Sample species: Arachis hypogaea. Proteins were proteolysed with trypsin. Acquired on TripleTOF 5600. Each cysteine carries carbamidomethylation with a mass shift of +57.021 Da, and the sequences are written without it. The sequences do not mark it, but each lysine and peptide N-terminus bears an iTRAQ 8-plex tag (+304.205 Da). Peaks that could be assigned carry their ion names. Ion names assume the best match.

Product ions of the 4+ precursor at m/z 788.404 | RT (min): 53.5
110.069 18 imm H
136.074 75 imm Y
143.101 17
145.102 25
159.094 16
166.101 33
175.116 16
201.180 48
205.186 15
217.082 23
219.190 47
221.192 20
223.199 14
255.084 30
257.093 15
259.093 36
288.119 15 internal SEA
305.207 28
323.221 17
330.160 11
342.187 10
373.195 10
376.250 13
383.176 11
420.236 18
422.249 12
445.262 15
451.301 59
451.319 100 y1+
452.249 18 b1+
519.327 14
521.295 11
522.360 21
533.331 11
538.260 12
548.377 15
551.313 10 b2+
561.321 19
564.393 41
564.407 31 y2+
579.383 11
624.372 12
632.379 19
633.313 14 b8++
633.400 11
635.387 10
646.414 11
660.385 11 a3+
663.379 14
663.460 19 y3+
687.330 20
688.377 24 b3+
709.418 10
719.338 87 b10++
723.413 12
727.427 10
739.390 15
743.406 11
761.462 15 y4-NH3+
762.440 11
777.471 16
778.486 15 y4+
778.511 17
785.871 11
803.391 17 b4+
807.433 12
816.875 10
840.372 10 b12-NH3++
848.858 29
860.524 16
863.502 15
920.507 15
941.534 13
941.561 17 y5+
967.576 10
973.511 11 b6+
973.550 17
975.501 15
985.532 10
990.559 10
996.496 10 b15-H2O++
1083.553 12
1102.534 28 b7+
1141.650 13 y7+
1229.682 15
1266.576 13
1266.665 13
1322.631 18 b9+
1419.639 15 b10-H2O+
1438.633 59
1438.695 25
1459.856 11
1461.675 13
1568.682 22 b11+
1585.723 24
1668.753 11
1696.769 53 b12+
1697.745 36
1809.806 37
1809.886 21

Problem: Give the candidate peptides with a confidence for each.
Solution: M[Oxidation]VHN[Deamidated]GIEYGDMQLISEAYDVLK
Confidence: 98%
Next best: none

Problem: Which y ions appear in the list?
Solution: y1, y2, y3, y4, y5 and y7.

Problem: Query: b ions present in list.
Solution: b1, b2, b3, b4, b6, b7, b8, b9, b10, b11 and b12.